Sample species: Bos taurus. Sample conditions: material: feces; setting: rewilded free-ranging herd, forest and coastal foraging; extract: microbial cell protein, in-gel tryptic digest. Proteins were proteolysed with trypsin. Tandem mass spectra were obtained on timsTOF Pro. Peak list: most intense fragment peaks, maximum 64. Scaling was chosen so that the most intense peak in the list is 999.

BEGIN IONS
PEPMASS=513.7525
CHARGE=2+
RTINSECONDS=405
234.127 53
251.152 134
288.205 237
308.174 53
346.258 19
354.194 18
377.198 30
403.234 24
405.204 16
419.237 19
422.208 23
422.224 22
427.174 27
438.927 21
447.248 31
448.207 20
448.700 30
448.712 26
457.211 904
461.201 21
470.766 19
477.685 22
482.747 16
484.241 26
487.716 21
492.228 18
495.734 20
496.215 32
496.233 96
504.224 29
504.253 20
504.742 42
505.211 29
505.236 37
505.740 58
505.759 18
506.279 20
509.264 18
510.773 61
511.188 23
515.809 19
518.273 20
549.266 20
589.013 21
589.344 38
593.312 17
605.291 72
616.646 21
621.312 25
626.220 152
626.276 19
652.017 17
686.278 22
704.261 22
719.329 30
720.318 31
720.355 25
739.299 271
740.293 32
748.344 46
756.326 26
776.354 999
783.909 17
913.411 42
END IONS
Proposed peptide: IHGNSDDIR [0.99]
Formula: C41H67N15O16 | Error: +1.4 ppm | Order taken from the database: S5-D6, I8-R9
Fragment matches:
288.205 → y2+
403.234 → y3+
605.291 → y5+
719.329 → y6+
776.354 → y7+
913.411 → y8+
457.211 → y8++
251.152 → b2+
308.174 → b3+
422.208 → b4+
739.299 → b7+
448.207 → y8-H2O++
448.700 → y8-NH3++
492.228 → b5-NH3+
504.742 → precursor-H2O++
505.236 → precursor-NH3++